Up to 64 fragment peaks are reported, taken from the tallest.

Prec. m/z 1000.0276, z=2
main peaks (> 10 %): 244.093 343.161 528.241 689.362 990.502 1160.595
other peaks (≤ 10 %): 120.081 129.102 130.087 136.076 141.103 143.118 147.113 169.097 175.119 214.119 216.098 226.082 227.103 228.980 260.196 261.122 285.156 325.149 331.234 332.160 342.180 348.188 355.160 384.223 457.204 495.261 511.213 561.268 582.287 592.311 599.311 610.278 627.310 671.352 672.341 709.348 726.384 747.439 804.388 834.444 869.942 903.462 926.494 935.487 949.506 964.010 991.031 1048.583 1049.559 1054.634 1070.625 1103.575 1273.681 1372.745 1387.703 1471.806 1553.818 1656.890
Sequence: NEVNAVVLGISVDPPFSNK
Confidence: likely, 70%
Not ruled out: NEVNAVVIGISVDPPFSNK, long shot, 25%
Mass alone cannot separate the I and L versions.
Precursor neutral mass: 1998.041 Da
Fragment assignments (best match): 147.11 y1, 348.19 y3, 495.26 y4, 592.31 y5, 689.36 y6, 804.39 y7, 903.46 y8, 990.50 y9, 1103.58 y10, 1160.60 y11, 1273.68 y12, 1372.75 y13, 1471.81 y14, 1656.89 y16, 244.09 b2, 343.16 b3, 457.20 b4, 528.24 b5, 627.31 b6, 726.38 b7, 129.10 y1-H2O, 130.09 y1-NH3, 671.35 y6-H2O, 672.34 y6-NH3, 226.08 b2-H2O, 325.15 b3-H2O, 511.21 b5-NH3, 610.28 b6-NH3, 709.35 b7-NH3, 216.10 a2, 599.31 a6, 991.03 precursor-H2O²⁺, 214.12 int VN, 285.16 int VNA, 332.16 int PFS, 342.18 int PPF, 384.22 int VNAV, 120.08 imm(F)

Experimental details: Proteins were subjected to digestion with trypsin. Measured on Orbitrap Exploris 480 (HCD).